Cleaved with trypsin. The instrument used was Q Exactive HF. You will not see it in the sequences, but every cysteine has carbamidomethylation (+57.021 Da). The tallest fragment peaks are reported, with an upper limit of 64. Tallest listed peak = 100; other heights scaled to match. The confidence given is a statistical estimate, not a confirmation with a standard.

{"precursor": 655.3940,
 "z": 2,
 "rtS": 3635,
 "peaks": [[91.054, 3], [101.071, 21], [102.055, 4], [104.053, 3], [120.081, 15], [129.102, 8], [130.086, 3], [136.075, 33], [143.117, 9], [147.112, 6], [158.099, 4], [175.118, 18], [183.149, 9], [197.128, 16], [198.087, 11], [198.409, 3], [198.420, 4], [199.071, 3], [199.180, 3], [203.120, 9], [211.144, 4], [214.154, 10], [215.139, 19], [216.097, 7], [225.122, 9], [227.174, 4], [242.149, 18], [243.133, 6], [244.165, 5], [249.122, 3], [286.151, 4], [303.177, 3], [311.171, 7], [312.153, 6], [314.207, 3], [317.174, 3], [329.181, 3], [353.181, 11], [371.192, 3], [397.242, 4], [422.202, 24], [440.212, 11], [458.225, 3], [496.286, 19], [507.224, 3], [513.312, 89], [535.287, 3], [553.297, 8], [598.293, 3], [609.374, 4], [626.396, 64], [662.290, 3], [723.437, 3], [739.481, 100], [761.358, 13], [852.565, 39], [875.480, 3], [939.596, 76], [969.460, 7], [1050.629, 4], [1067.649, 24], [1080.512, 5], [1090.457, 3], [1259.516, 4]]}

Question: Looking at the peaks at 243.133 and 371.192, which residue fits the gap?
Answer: They sit 128.059 apart, and that matches glutamine (Q) (residue mass 128.059).

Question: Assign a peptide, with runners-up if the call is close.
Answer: EIQSLIIPIQR, probability 0.99

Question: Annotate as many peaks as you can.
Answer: 101.071 Imm-Q; 102.055 a(1); 175.118 y(1); 183.149 int(IP-CO); 198.087 int(QS-H2O); 199.180 int(LI-CO); 211.144 int(IP); 214.154 int(IQ-CO); 215.139 a(2); 216.097 int(QS); 225.122 b(2)-H2O; 227.174 int(LI); 242.149 int(IQ); 243.133 b(2); 286.151 y(2)-NH3; 303.177 y(2); 311.171 int(IQS-H2O); 314.207 int(SLI); 329.181 int(IQS); 353.181 b(3)-H2O; 371.192 b(3); 440.212 b(4)-H2O; 458.225 b(4); 496.286 y(4)-NH3; 513.312 y(4); 553.297 b(5)-H2O; 609.374 y(5)-NH3; 626.396 y(5); 739.481 y(6); 852.565 y(7); 939.596 y(8); 1050.629 y(9)-NH3; 1067.649 y(9)

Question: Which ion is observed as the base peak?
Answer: That peak, m/z 739.481, is y(6): the last 6 residues (IIPIQR), charge 1+.

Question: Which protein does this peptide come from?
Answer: Hypoxia up-regulated protein 1 (A0A5K4EHY0), residues 759 to 769 (other genes whose proteins hold it: 1).

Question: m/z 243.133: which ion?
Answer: m/z 243.133 is labelled b(2), which refers to the first 2 residues (EI), charge 1+.

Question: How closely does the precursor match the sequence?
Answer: Calculated m/z 655.3955 implies an error of -2.4 ppm.